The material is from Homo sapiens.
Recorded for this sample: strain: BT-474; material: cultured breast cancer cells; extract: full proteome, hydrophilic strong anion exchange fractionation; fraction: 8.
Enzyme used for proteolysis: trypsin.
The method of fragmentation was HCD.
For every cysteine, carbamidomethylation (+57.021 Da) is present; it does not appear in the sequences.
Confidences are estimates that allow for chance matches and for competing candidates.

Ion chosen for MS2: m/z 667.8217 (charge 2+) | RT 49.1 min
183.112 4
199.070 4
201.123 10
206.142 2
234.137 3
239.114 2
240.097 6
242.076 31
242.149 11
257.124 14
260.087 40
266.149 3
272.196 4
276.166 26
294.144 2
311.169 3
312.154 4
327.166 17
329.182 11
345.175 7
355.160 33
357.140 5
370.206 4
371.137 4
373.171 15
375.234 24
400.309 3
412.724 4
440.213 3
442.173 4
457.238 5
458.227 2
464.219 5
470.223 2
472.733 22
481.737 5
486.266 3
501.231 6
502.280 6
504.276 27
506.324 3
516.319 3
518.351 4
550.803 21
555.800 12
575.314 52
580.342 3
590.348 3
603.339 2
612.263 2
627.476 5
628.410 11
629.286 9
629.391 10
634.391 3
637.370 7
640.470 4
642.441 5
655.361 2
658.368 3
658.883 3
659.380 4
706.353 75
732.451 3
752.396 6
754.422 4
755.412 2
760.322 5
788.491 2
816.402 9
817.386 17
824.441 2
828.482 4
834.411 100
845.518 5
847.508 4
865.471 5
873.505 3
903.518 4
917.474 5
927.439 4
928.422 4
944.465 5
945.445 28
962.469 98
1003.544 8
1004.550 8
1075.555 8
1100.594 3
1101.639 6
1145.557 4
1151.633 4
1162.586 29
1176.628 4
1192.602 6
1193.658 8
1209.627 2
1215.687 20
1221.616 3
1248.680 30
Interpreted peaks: y2 +TR at 276.166, y3 +V at 375.234, y4 +E at 504.276, y5 +A at 575.314, y6 +M at 706.353, y7 +Q at 834.411, y8 +Q at 962.469, y8++ at 481.737, y9 +L at 1075.555, y10 +S at 1162.586, b2 +(+43.01)-ES at 260.087, b3 +L at 373.171, b4 +Q at 501.231, b5 +Q at 629.286, b6 +M at 760.322, y4-H2O at 486.266, y7-H2O at 816.402, y7-NH3 at 817.386, y8-H2O at 944.465, y8-NH3 at 945.445, y8-H2O++ at 472.733, y10-NH3 at 1145.557, b2-H2O at 242.076, b3-H2O at 355.160, b5-NH3 at 612.263, a3 at 345.175, SL-H2O internal at 183.112, SL internal at 201.123, LQ internal at 242.149, QQ internal at 257.124, SLQ-H2O internal at 311.169, SLQ internal at 329.182, LQQ internal at 370.206, SLQQ internal at 457.238
First choice: (+43.01)-ESLQQMAEVTR
Probability: 99%
Formula: C53H91N17O21S | Calculated mass: 1333.6296 Da | Error: -0.6 ppm | Explained intensity: 68% | Bond coverage: 9 of 10 | Neutral mass: 1333.629 Da | Order not shown by the fragments: T10-R11